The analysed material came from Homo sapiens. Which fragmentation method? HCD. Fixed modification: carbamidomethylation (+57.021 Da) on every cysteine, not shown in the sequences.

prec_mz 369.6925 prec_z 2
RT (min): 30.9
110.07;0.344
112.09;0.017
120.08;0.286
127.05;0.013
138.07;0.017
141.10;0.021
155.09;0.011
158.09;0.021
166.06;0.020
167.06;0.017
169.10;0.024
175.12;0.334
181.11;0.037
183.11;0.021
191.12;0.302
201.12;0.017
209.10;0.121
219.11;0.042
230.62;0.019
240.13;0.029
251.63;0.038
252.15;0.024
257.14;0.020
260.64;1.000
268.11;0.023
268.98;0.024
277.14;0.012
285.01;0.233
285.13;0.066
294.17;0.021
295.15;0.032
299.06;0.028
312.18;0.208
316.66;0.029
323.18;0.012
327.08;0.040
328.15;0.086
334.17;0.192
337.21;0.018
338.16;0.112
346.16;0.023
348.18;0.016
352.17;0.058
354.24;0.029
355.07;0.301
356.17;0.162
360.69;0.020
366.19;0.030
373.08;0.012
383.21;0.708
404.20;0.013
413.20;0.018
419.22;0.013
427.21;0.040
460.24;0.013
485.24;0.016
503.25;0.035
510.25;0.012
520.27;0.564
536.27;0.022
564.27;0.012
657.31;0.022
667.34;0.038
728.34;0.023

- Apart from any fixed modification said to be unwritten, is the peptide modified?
  No, none.

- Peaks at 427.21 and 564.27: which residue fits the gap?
  With a residue mass of 137.06, histidine (H) matches the gap of 137.06.

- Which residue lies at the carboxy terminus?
  Residue: arginine (R).

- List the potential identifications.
  AFHAHR
Estimated confidence: 0.98
Competing matches: n/a

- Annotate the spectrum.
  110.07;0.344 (immonium H)
112.09;0.017 (immonium R-NH3)
120.08;0.286 (immonium F)
127.05;0.013 (?)
138.07;0.017 (?)
141.10;0.021 (?)
155.09;0.011 (?)
158.09;0.021 (y1-NH3)
166.06;0.020 (?)
167.06;0.017 (?)
169.10;0.024 (?)
175.12;0.334 (y1)
181.11;0.037 (internal HA-CO)
183.11;0.021 (?)
191.12;0.302 (a2)
201.12;0.017 (?)
209.10;0.121 (internal HA)
219.11;0.042 (b2)
230.62;0.019 (?)
240.13;0.029 (?)
251.63;0.038 (?)
252.15;0.024 (?)
257.14;0.020 (internal FH-CO)
260.64;1.000 (y4++)
268.11;0.023 (?)
268.98;0.024 (?)
277.14;0.012 (?)
285.01;0.233 (?)
285.13;0.066 (internal FH)
294.17;0.021 (y2-H2O)
295.15;0.032 (y2-NH3)
299.06;0.028 (?)
312.18;0.208 (y2)
316.66;0.029 (?)
323.18;0.012 (?)
327.08;0.040 (?)
328.15;0.086 (?)
334.17;0.192 (y5++)
337.21;0.018 (?)
338.16;0.112 (b3-H2O)
346.16;0.023 (internal HAH)
348.18;0.016 (?)
352.17;0.058 (?)
354.24;0.029 (?)
355.07;0.301 (?)
356.17;0.162 (b3)
360.69;0.020 (precursor-H2O++)
366.19;0.030 (y3-NH3)
373.08;0.012 (?)
383.21;0.708 (y3)
404.20;0.013 (?)
413.20;0.018 (?)
419.22;0.013 (?)
427.21;0.040 (b4)
460.24;0.013 (?)
485.24;0.016 (?)
503.25;0.035 (y4-NH3)
510.25;0.012 (?)
520.27;0.564 (y4)
536.27;0.022 (a5)
564.27;0.012 (b5)
657.31;0.022 (?)
667.34;0.038 (y5)
728.34;0.023 (?)